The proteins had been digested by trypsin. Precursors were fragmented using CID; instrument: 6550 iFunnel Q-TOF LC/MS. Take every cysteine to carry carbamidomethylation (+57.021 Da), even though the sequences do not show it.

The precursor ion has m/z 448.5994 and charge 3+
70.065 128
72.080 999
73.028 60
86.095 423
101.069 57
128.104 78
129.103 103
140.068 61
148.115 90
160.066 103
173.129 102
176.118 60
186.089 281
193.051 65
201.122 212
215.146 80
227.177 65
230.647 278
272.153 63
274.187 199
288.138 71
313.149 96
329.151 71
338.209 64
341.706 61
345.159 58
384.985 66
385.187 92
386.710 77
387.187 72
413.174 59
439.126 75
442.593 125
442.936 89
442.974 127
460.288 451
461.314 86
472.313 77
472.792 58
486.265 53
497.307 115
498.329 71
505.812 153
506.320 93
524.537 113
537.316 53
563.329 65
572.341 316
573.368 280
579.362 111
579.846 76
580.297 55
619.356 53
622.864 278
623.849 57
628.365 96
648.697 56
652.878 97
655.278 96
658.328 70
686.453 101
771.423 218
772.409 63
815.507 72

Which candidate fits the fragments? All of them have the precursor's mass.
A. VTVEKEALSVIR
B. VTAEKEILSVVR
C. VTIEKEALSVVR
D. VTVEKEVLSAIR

B, VTAEKEILSVVR. Matching b and y ions: 3 for A, 12 for B, 9 for C and 3 for D.

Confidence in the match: 0.99
Explained peaks:
ion	m/z
y2	274.187
y4	460.288
y4++	230.647
y5	573.368
y6	686.453
y7	815.507
y10++	572.341
y11++	622.864
b2	201.122
b6	658.328
b7	771.423
b9++	486.265
y10-H2O++	563.329
a2	173.129
parent-H2O+++	442.593
internal-IL	227.177
internal-EKE	387.187
immonium V	72.080
immonium L/I	86.095